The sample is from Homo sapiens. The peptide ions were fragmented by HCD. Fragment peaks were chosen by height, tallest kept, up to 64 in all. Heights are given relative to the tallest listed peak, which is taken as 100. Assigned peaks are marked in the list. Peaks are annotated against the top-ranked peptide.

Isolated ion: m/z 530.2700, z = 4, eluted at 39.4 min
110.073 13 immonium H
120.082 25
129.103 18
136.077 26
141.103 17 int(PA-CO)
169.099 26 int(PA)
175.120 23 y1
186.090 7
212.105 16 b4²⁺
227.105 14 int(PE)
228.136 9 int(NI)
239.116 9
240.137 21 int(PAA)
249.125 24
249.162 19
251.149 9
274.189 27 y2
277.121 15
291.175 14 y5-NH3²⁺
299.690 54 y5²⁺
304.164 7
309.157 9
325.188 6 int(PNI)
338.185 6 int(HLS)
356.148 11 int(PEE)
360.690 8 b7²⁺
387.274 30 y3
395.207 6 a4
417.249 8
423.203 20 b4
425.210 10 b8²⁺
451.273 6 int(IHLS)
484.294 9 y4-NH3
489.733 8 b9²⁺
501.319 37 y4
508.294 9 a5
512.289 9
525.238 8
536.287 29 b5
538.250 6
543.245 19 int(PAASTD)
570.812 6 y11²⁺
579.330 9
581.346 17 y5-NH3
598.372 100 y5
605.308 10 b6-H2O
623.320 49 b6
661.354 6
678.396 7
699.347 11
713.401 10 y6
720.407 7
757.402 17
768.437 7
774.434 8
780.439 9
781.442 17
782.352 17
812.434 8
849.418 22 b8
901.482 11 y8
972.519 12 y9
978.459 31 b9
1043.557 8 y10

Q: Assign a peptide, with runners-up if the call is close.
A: GDIHLSPEEPAASTDPNIVR (0.99)

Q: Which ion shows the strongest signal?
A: The signal at m/z 598.372 is annotated y5: the last 5 residues (PNIVR), charge 1+.

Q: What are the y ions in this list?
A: y1, y2, y3, y4, y5, y6, y8, y9, y10 and y11.

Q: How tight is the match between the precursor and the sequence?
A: The expected m/z is 530.2670, making the error +5.6 ppm.

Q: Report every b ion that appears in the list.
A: b4, b5, b6, b7, b8 and b9.